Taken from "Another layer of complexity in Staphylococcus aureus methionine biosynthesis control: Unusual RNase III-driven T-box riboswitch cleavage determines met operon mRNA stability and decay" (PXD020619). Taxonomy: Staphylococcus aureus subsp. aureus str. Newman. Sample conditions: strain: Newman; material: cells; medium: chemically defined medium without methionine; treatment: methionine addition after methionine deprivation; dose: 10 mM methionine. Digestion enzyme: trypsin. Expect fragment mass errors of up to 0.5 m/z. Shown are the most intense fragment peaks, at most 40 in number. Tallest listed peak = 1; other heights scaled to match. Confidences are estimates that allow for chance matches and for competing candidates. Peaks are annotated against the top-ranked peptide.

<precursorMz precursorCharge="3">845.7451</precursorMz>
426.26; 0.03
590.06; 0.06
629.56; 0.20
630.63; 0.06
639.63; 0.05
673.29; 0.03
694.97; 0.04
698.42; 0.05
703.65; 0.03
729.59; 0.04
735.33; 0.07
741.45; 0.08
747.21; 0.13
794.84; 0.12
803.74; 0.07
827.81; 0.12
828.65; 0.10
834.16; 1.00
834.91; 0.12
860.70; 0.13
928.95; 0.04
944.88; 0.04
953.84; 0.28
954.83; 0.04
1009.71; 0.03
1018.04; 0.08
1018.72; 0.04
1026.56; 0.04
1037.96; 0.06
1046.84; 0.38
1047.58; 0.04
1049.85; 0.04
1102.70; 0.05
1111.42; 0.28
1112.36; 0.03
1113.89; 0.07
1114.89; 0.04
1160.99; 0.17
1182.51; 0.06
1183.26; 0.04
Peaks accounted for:
426.26  b4-H2O
629.56  b11 2+
639.63  y11 2+
703.65  y12 2+
741.45  y19 3+
747.21  y13 2+
860.70  y15 2+
953.84  y16 2+
1018.04  y17 2+
1046.84  y18 2+
1111.42  y19 2+
1160.99  y20 2+
Putative IDs:
1) QSVEGEWNLSQVGNHAHELQHK[+8.0142] | 99%
Modified residues: a heavy SILAC label on K22
Calculated monoisotopic mass: 2534.2142 Da
Error: -0.3 ppm
Share of listed intensity explained: 42%
Bonds covered: 9 of 21
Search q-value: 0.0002
Species: Staphylococcus aureus
Observed mass: 2534.213 Da
Residues whose order the peaks leave open: Q1-S2, N8-L9, V12-K22